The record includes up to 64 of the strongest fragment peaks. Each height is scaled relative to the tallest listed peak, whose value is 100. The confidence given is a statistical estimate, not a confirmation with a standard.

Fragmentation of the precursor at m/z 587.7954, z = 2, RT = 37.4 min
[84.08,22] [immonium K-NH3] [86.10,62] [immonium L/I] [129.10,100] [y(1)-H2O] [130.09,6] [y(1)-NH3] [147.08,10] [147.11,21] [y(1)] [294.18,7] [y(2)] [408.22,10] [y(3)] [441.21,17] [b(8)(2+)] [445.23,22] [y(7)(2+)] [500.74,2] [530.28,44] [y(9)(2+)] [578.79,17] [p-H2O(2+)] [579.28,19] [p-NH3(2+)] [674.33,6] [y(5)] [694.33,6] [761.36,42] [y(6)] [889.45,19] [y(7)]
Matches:
* DGIKSHENFK, probability 50%
* DGLKSHENFK, probability 50%
The sequence fits with Ile and with Leu.
Neutral mass: 1173.576 Da

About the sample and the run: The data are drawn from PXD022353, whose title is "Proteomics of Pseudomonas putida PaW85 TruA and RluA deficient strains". The sample was obtained from Pseudomonas putida KT2440. Conditions of this sample: strain: PaW85 (KT2440 isogenic); material: whole cells; genotype: rluA deletion; medium: M9 glucose + casamino acids; time: mid-log phase. Proteins were proteolysed with trypsin. The peptides were measured on LTQ Orbitrap XL.